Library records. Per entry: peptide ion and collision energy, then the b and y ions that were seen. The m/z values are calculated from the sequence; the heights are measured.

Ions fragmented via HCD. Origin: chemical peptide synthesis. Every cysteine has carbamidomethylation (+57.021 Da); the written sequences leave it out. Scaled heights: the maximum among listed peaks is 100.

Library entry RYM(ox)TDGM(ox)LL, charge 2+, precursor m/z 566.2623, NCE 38
132.102 11 y1+
245.186 16 y2+
320.172 3 b2+
467.207 11 b3+
683.282 17 b5+
740.303 100 b6+
887.339 47 b7+
1000.423 3 b8+

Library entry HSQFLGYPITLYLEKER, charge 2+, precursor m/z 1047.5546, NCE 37
175.119 36 y1+
225.098 60 b2+
353.157 27 b3+
500.225 28 b4+
670.331 14 b6+
837.446 16 y6+
1051.578 11 y8+
1261.715 100 y10+
1424.778 24 y11+
1481.800 49 y12+
1594.884 23 y13+
1741.952 11 y14+

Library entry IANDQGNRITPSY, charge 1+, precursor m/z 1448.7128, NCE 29
366.166 2 y3+
414.198 1 b4+
467.214 2 y4+
542.257 2 b5+
713.321 1 b7+
736.399 3 y6+
869.422 10 b8+
907.463 3 y8+
982.506 4 b9+
1035.522 100 y9+
1083.554 6 b10+
1150.549 3 y10+
1264.592 1 y11+
1267.639 4 b12+
1335.629 1 y12+

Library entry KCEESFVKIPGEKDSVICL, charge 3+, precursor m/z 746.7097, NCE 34
132.102 12 y1+
289.133 12 b2+
292.133 100 y2+
405.217 6 y3+
418.175 6 b3+
559.282 5 y10++
561.287 21 b9++
634.250 10 b5+
638.324 2 b11++
702.845 2 b12++
781.319 29 b6+
824.406 3 b14++
867.922 3 b15++
880.387 64 b7+
917.456 7 b16++
973.998 4 b17++
1008.482 17 b8+
1020.503 3 y9+
1117.556 33 y10+
1121.566 14 b9+

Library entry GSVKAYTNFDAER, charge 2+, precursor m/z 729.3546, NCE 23
175.119 21 y1+
244.129 3 b3+
304.162 2 y2+
372.224 20 b4+
375.199 33 y3+
443.261 57 b5+
490.226 8 y4+
606.325 23 b6+
607.794 76 y10++
637.294 9 y5+
657.328 18 y11++
700.844 3 y12++
707.372 9 b7+
751.337 20 y6+
852.385 47 y7+
968.484 3 b9+
1015.448 82 y8+
1083.510 11 b10+
1086.485 100 y9+
1214.580 12 y10+
1283.590 3 b12+

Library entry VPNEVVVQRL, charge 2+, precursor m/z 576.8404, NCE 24
197.128 7 b2+
288.203 2 y2+
311.171 2 b3+
416.262 5 y3+
440.214 12 b4+
478.780 2 y8++
511.293 9 b9++
515.330 12 y4+
527.306 100 y9++
539.282 13 b5+
614.398 26 y5+
638.351 7 b6+
713.467 17 y6+
737.419 2 b7+
842.509 8 y7+
865.478 1 b8+
956.552 20 y8+
1053.605 4 y9+

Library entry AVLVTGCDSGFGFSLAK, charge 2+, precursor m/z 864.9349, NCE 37
147.113 9 y1+
171.113 100 b2+
218.150 17 y2+
284.197 87 b3+
331.234 9 y3+
383.265 5 b4+
418.266 27 y4+
484.313 3 b5+
565.334 11 y5+
594.771 1 y11++
622.356 30 y6+
769.424 12 y7+
826.446 15 y8+
913.478 21 y9+
1028.505 12 y10+
1188.535 7 y11+
1245.557 21 y12+
1346.604 27 y13+
1445.673 6 y14+

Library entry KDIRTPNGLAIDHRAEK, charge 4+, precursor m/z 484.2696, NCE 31
147.113 28 y1+
214.122 1 y5+++
244.129 3 b2+
257.161 1 b4++
276.155 4 y2+
320.680 100 y5++
347.193 3 y3+
356.205 1 b10+++
357.213 1 b3+
378.193 6 y6++
413.233 2 b7++
434.735 8 y7++
441.743 5 b8++
470.254 15 y8++
477.928 2 b13+++
498.285 9 b9++
503.294 6 y4+
526.622 3 y14+++
526.796 2 y9++
533.804 13 b10++
555.307 7 y10++
564.316 22 y15+++
590.346 3 b11++
596.655 13 b16+++
602.659 48 y16+++
612.328 3 y11++
640.353 15 y5+
647.859 14 b12++
660.855 2 y12++
755.379 15 y6+
868.464 5 y7+
939.501 7 y8+
995.563 1 b9+

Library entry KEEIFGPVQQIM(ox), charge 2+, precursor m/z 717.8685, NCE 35
166.053 100 y1+
258.145 6 b2+
279.137 47 y2+
352.684 1 b6++
387.187 7 b3+
401.211 8 b7++
407.196 5 y3+
450.745 1 b8++
500.271 10 b4+
514.774 1 b9++
535.254 4 y4+
578.803 4 b10++
635.346 1 b11++
647.340 11 b5+
704.361 17 b6+
731.376 2 y6+
788.397 4 y7+
801.414 2 b7+
900.483 15 b8+
935.466 1 y8+
1028.541 8 b9+
1156.600 9 b10+
1269.684 2 b11+